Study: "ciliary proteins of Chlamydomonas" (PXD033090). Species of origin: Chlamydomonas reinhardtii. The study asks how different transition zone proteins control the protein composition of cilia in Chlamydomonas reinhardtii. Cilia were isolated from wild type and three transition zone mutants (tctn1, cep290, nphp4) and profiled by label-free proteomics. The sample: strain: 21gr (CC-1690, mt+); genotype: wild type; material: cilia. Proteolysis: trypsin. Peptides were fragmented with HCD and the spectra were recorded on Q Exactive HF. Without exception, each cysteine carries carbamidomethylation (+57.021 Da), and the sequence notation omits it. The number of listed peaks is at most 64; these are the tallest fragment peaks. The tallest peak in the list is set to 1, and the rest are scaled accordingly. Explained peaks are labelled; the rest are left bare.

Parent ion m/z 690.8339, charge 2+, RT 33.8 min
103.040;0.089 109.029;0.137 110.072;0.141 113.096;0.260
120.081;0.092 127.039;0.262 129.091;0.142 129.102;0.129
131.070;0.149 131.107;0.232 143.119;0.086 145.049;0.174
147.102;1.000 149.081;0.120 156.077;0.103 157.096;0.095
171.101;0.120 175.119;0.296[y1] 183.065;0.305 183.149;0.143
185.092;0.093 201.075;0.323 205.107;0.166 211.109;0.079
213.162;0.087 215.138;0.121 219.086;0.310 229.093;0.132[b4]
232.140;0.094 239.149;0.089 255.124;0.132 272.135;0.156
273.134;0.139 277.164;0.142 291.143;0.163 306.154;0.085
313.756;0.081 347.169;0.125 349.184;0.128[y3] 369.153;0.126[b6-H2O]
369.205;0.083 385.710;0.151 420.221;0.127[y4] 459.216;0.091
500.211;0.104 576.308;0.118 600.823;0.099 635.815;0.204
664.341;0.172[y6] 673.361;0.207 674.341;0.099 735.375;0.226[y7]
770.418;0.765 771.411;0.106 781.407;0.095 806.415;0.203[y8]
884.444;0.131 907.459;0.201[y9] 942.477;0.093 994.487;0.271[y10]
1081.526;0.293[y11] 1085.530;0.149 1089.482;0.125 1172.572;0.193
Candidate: GGGGASSTAAMLASSR
Estimated probability: 99%
Chemical formula: C53H93N19O22S
Matched intensity: 19%
Bonds covered: 10 of 15
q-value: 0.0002